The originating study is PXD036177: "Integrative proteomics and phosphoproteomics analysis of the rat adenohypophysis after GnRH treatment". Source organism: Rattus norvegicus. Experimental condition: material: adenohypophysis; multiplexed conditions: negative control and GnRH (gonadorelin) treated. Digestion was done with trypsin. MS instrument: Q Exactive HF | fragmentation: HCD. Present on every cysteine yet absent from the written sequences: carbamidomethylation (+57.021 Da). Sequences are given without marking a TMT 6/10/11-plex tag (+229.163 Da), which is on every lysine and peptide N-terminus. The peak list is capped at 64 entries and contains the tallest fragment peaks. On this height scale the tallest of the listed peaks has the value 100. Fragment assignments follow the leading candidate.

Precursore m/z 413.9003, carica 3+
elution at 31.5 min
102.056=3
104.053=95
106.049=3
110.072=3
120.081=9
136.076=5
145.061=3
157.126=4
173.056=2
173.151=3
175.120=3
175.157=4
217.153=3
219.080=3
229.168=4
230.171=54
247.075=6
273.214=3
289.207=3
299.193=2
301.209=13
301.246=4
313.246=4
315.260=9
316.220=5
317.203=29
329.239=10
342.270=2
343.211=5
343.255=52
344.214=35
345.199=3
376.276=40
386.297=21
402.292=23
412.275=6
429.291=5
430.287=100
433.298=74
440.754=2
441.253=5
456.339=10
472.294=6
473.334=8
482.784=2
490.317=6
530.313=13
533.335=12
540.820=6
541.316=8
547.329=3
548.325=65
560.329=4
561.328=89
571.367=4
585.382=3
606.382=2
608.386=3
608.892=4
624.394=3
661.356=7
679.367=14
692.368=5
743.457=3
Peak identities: 376.276 y1, 433.298 y2, 217.153 y2++, 548.325 y3, 679.367 y4, 317.203 b1, 430.287 b2, 561.328 b3, 692.368 b4, 530.313 y3-H2O, 661.356 y4-H2O, 412.275 b2-H2O, 289.207 a1, 402.292 a2, 533.335 a3, 145.061 int DG-CO, 173.056 int DG, 219.080 int MD-CO, 247.075 int MD, 104.053 imm. M, 230.171 whole tag
Top candidate: SIMMDGK - 99%
Mods: only the fixed ones
Intensity explained: 68%
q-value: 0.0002
From protein: Glucose-6-phosphate isomerase (Gpi, Q6P6V0)
Residues: 110-116
Neutral mass: 1238.679 Da
Residues whose order the peaks leave open: none